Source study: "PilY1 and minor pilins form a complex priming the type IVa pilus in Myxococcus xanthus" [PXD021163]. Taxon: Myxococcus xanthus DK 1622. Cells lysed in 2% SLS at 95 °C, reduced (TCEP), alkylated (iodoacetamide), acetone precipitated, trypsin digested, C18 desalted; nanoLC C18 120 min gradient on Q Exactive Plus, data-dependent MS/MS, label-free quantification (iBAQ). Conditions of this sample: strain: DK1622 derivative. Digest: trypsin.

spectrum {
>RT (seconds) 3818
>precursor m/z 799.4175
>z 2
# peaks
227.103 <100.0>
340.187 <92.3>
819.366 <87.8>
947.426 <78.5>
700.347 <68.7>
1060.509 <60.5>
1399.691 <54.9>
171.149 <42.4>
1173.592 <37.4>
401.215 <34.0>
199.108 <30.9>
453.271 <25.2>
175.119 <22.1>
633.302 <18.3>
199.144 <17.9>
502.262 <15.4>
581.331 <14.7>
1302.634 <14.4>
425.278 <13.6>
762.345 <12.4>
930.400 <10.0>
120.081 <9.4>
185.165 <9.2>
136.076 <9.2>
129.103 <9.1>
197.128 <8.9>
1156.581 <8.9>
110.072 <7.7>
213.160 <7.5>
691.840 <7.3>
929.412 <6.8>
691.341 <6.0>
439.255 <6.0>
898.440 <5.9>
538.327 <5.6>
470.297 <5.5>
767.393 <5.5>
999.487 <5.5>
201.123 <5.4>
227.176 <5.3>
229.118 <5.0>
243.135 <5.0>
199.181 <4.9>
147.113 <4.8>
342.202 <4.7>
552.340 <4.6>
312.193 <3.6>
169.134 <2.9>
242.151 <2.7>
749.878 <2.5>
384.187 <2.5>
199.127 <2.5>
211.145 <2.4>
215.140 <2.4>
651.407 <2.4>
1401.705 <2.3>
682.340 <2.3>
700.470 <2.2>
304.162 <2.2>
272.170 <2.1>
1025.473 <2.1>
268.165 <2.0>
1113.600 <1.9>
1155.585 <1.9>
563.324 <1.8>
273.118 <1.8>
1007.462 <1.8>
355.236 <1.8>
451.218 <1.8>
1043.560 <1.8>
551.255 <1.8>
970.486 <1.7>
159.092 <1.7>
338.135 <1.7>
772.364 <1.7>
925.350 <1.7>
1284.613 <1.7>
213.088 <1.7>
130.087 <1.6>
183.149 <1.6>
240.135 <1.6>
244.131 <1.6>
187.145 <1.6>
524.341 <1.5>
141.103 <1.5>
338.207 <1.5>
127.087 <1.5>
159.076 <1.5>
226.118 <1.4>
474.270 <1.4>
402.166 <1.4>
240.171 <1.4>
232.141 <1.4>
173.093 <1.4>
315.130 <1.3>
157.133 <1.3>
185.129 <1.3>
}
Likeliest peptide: VVPELLQGEMTPER
P(correct): 99%
Formula: C69H116N18O23S
Intensity explained: 83%
Bond coverage: 13 of 13
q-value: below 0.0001
Peak labels:
175.12 → y1
304.16 → y2
401.22 → y3
502.26 → y4
633.30 → y5
762.35 → y6
819.37 → y7
947.43 → y8
1060.51 → y9
1173.59 → y10
1302.63 → y11
1399.69 → y12
700.35 → y12(2+)
749.88 → y13(2+)
199.14 → b2
538.33 → b5
651.41 → b6
384.19 → y3-17
929.41 → y8-18
930.40 → y8-17
1155.59 → y10-18
691.34 → y12-18(2+)
691.84 → y12-17(2+)
171.15 → a2
169.13 → int VP-28
197.13 → int VP
199.11 → int TP
199.18 → int LL-28
215.14 → int EL-28
227.10 → int PE
227.18 → int LL
242.15 → int LQ
243.14 → int EL
315.13 → int QGE
340.19 → int PEL
355.24 → int LLQ
439.26 → int VPEL
453.27 → int PELL
581.33 → int PELLQ